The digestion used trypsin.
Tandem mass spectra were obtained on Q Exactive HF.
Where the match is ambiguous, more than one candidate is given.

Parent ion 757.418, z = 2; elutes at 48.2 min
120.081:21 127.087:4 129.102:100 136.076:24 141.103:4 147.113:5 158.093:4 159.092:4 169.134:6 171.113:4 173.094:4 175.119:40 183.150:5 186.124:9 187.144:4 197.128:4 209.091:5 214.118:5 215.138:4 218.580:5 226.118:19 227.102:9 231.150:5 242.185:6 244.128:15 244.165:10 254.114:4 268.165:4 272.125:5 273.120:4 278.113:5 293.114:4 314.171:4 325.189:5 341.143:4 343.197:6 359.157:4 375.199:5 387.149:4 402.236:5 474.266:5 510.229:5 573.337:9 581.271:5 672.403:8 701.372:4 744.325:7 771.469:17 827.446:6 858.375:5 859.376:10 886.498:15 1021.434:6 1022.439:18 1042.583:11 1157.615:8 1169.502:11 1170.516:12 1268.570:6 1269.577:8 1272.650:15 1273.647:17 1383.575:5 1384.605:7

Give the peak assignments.
158.093: y1-NH3, 175.119: y1, 242.185: b2, 272.125: internal DGV, 314.171: internal VDV, 359.157: internal KDD, 375.199: y3, 387.149: internal DDGV, 474.266: y4, 573.337: y5, 672.403: y6, 771.469: y7, 886.498: y8, 1042.583: y10, 1157.615: y11, 1272.650: y12, 1273.647: y12+i

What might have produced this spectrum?
LKDDGVDVVVVAER
Assignment confidence: almost certain, 98%